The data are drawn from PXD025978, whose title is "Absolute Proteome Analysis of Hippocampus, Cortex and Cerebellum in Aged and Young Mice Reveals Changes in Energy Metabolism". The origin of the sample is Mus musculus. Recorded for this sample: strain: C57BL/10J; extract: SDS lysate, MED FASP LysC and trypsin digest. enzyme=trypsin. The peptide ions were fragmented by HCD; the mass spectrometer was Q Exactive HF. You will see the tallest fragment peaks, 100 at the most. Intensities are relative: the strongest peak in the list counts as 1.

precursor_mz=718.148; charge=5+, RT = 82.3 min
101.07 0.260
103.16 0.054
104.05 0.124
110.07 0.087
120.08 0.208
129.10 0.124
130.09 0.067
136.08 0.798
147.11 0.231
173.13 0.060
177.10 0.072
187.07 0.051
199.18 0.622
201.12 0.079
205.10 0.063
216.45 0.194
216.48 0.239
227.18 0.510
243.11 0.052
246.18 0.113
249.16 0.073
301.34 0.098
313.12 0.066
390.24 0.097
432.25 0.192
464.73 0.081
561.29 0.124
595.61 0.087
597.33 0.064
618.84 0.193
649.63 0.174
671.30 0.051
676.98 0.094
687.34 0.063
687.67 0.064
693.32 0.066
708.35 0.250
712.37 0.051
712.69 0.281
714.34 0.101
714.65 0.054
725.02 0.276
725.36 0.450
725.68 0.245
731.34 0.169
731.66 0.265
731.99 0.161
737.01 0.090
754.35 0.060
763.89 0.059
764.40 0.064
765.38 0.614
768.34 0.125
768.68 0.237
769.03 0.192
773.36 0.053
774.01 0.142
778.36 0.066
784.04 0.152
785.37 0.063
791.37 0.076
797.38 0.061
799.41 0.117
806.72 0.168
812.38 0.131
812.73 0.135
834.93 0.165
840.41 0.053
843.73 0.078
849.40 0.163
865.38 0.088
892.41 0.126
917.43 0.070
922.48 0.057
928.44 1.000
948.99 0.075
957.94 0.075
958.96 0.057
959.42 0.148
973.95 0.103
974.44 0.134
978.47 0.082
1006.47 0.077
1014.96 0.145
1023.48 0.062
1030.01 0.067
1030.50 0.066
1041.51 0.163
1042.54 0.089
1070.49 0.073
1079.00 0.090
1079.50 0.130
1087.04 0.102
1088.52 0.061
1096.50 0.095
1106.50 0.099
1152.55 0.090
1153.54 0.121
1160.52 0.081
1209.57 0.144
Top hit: LLYPDHFHLLRGNHETDNMNQIYGFEGEVK (probable, 90%)
PTMs: none; Chemical formula: C161H236N44O48S; Share of listed intensity explained: 50%; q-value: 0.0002; Protein match: Serine/threonine-protein phosphatase 5 (Ppp5c, Q60676); Position in protein: 291-320; Species: Mus musculus; Residues the ladder does not order: P4-D17, G27-E28
Fragment assignments:
y8	928.44
imm. Y	136.08
a2	199.18
y7	765.38
b2	227.18
b18^3+i	725.36
b18^3	725.02
imm. Q	101.07
y6	708.35
y1	147.11
imm. F	120.08
y4	432.25
b20^3	806.72
b21^3	849.40
y9	1041.51
b20^2	1209.57
y1-H2O	129.10
imm. M	104.05
y5	561.29
y2	246.18
b3	390.24
b19^2	1152.55
imm. H	110.07
y8^2	464.73
y20-H2O^2	1160.52
int GF-CO	177.10
y1-NH3	130.09
b17^2	1030.01
int GF	205.10
int NQ	243.11
int EG	187.07